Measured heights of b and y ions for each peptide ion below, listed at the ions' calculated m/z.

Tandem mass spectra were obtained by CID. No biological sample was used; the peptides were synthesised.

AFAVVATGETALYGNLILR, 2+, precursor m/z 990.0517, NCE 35
(288.203, 3) (y2)
(290.150, 1) (b3)
(389.218, 6) (b4)
(401.287, 10) (y3)
(488.287, 7) (b5)
(514.371, 8) (y4)
(559.324, 9) (b6)
(567.338, 1) (y10++)
(628.414, 18) (y5)
(660.370, 6) (y12++)
(660.372, 6) (b7)
(685.436, 100) (y6)
(717.393, 4) (b8)
(746.412, 1) (y14++)
(845.480, 4) (y16++)
(846.436, 14) (b9)
(848.499, 78) (y7)
(947.483, 21) (b10)
(954.533, 4) (y18++)
(961.583, 42) (y8)
(1018.520, 9) (b11)
(1032.620, 28) (y9)
(1131.604, 36) (b12)
(1133.668, 27) (y10)
(1262.710, 11) (y11)
(1294.668, 37) (b13)
(1319.732, 29) (y12)
(1351.689, 10) (b14)
(1420.779, 16) (y13)
(1465.732, 5) (b15)
(1491.817, 17) (y14)
(1578.816, 10) (b16)
(1590.885, 7) (y15)
(1689.953, 1) (y16)
(1691.900, 12) (b17)
(1804.984, 10) (b18)
(1908.059, 1) (y18)

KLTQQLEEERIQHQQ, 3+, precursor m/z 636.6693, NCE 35
(236.150, 1) (b4++)
(242.186, 2) (b2)
(275.135, 4) (y2)
(300.179, 1) (b5++)
(327.172, 1) (y5++)
(343.234, 1) (b3)
(356.721, 1) (b6++)
(405.222, 4) (y6++)
(412.194, 8) (y3)
(421.243, 1) (b7++)
(469.744, 10) (y7++)
(471.293, 1) (b4)
(485.764, 1) (b8++)
(534.265, 6) (y8++)
(540.253, 2) (y4)
(550.285, 1) (b9++)
(599.351, 4) (b5)
(628.336, 3) (b10++)
(653.337, 2) (y5)
(655.328, 3) (y10++)
(684.878, 4) (b11++)
(712.435, 2) (b6)
(719.358, 5) (y11++)
(748.907, 23) (b12++)
(783.387, 6) (y12++)
(809.438, 7) (y6)
(817.436, 100) (b13++)
(833.911, 32) (y13++)
(841.478, 3) (b7)
(881.466, 54) (b14++)
(890.453, 57) (y14++)
(938.480, 1) (y7)
(970.520, 7) (b8)
(1067.523, 1) (y8)
(1099.563, 2) (b9)
(1196.565, 1) (y9)
(1255.664, 2) (b10)
(1309.650, 1) (y10)
(1368.748, 1) (b11)
(1437.708, 1) (y11)
(1496.807, 1) (b12)

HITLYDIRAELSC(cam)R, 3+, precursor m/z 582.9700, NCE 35
(175.119, 1) (y1)
(233.145, 1) (b4++)
(251.150, 9) (b2)
(268.136, 1) (y4++)
(314.676, 1) (b5++)
(335.150, 1) (y2)
(352.198, 1) (b3)
(368.176, 1) (y6++)
(372.190, 1) (b6++)
(422.182, 1) (y3)
(428.732, 1) (b7++)
(446.227, 1) (y7++)
(465.282, 1) (b4)
(502.769, 100) (y8++)
(506.782, 1) (b8++)
(535.266, 1) (y4)
(542.301, 1) (b9++)
(560.282, 1) (y9++)
(606.822, 1) (b10++)
(628.345, 1) (b5)
(641.814, 1) (y10++)
(663.364, 1) (b11++)
(664.308, 1) (y5)
(698.356, 4) (y11++)
(706.880, 1) (b12++)
(735.345, 1) (y6)
(743.372, 39) (b6)
(748.880, 83) (y12++)
(805.422, 21) (y13++)
(856.456, 1) (b7)
(891.447, 1) (y7)
(1083.595, 1) (b9)
(1212.637, 1) (b10)
(1325.721, 1) (b11)
(1412.753, 1) (b12)